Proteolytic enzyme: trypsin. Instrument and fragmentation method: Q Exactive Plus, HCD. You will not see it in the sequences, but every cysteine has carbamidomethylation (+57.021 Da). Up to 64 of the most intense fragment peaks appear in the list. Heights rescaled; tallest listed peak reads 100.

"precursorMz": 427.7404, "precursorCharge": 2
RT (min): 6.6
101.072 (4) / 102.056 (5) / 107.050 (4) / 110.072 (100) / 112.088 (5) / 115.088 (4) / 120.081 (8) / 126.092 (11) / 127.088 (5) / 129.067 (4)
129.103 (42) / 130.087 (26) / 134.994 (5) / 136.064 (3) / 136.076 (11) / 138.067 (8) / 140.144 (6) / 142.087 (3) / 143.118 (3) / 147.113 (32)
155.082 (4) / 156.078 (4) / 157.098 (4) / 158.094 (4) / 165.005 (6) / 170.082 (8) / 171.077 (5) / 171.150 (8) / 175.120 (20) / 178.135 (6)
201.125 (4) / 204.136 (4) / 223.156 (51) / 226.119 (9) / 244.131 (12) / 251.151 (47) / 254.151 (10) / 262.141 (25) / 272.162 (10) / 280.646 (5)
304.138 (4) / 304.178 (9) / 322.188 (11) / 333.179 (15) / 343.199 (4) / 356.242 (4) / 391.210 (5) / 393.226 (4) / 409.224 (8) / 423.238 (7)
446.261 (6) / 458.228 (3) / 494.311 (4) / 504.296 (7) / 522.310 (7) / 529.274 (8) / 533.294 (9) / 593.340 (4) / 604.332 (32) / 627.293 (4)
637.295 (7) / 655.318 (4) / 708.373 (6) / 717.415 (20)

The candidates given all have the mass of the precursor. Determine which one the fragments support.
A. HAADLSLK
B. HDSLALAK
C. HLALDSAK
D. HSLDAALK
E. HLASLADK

Answer E: HLASLADK. For the b and y ions, the match counts are 3 for A, 3 for B, 7 for C, 3 for D and 13 for E.

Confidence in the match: 99%
Peaks accounted for:
110.072 Imm-H
129.103 y1-H2O
130.087 y1-NH3
147.113 y1
201.125 int. SL
223.156 a2
244.131 y2-H2O
251.151 b2
254.151 int. LAS-H2O
262.141 y2
272.162 int. LAS
304.178 b3-H2O
322.188 b3
333.179 y3
343.199 int. ASLA
391.210 b4-H2O
409.224 b4
446.261 y4
494.311 a5
504.296 b5-H2O
522.310 b5
533.294 y5
593.340 b6
604.332 y6
708.373 b7
717.415 y7